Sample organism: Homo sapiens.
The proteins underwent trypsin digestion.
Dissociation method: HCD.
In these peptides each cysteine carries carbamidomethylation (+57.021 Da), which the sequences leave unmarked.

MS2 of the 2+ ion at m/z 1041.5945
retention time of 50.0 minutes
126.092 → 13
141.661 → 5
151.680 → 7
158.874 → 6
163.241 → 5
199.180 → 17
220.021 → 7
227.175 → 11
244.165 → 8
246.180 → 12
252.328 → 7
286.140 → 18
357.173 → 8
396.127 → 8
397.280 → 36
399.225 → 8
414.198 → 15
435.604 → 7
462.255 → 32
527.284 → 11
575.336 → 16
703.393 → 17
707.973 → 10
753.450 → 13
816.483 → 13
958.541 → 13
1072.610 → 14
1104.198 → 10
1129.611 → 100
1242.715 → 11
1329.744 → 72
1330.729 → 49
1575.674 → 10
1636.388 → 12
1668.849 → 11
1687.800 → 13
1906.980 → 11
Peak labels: 246.180 (y2+), 462.255 (y4+), 575.336 (y5+), 703.393 (y6+), 816.483 (y7+), 958.541 (y9+), 1072.610 (y10+), 1129.611 (y11+), 1242.715 (y12+), 1329.744 (y13+), 397.280 (b3+), 753.450 (b6+), 1668.849 (y16-NH3+)
Candidates, best first:
#1 [Acetyl]-LLKDQLSLGNAALQITDVK (prob. 0.80)
#2 LLK[Acetyl]DQLSLGNAALQITDVK (prob. 0.20)
The fragments leave the site open.
Protein match: Programmed cell death 1 ligand 1 (CD274, Q9NZQ7)
Position in protein: 87-105
Taxon: Homo sapiens
Precursor neutral mass: 2081.174 Da